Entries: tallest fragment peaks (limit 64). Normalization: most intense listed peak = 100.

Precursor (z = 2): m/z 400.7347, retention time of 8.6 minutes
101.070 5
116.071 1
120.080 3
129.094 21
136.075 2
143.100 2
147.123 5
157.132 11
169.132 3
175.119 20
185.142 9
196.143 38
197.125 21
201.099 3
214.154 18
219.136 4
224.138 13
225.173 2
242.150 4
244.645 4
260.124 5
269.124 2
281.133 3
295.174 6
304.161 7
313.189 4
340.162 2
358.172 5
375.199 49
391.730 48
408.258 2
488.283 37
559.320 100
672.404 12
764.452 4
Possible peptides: {"QLALAER": "99%"}
PTMs: none; Molecular formula: C34H61N11O11; Intensity explained: 70%; Bonds covered: 6 of 6; Measured neutral mass: 799.455 Da
Peaks accounted for:
101.070 5 a1
116.071 1 ?
120.080 3 ?
129.094 21 ?
136.075 2 ?
143.100 2 ?
147.123 5 ?
157.132 11 ?
169.132 3 ?
175.119 20 y1
185.142 9 ?
196.143 38 ?
197.125 21 ?
201.099 3 ?
214.154 18 a2
219.136 4 ?
224.138 13 b2-H2O
225.173 2 ?
242.150 4 b2
244.645 4 y4++
260.124 5 ?
269.124 2 ?
281.133 3 ?
295.174 6 b3-H2O
304.161 7 y2
313.189 4 b3
340.162 2 ?
358.172 5 y3-NH3
375.199 49 y3
391.730 48 prec-H2O++
408.258 2 b4-H2O
488.283 37 y4
559.320 100 y5
672.404 12 y6
764.452 4 ?

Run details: Enzymatic digestion was performed using trypsin.